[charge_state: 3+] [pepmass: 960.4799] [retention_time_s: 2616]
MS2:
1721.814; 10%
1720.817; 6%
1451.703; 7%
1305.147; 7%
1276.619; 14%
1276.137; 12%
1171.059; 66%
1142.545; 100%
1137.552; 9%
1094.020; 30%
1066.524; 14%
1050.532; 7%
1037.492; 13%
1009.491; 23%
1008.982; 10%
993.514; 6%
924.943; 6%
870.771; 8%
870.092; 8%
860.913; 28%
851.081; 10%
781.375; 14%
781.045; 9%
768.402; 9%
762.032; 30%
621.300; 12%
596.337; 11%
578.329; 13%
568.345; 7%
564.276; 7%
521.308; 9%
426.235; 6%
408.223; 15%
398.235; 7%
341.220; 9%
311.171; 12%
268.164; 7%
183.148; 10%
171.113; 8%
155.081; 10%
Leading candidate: GLTGPIGPP(+15.99)GPAGAPGDKGEAGPSGPP(+15.99)GPTGAR [very low, 35%]
Assignments: 1142.545 (y26++) | 1171.059 (y27++) | 1094.020 (y25++) | 860.913 (y19++) | 1009.491 (y11) | 408.223 (b5-H2O) | 1066.524 (y12) | 1037.492 (y24++) | 578.329 (b7-H2O) | 311.171 (b4-H2O) | 1276.137 (y29++) | 596.337 (b7) | 1008.982 (y23++) | 1721.814 (y19 iso1) | 155.081 (internal GP) | 1137.552 (y13) | 768.402 (y8) | 521.308 (b6-H2O) | 870.092 (y30+++) | 171.113 (b2) | 568.345 (a7) | 398.235 (a5) | 1451.703 (y16) | 268.164 (internal GPI) | 1720.817 (y19) | 924.943 (y21++) | 426.235 (b5)

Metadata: Cleavage enzyme: trypsin. Which instrument? LTQ Orbitrap Velos.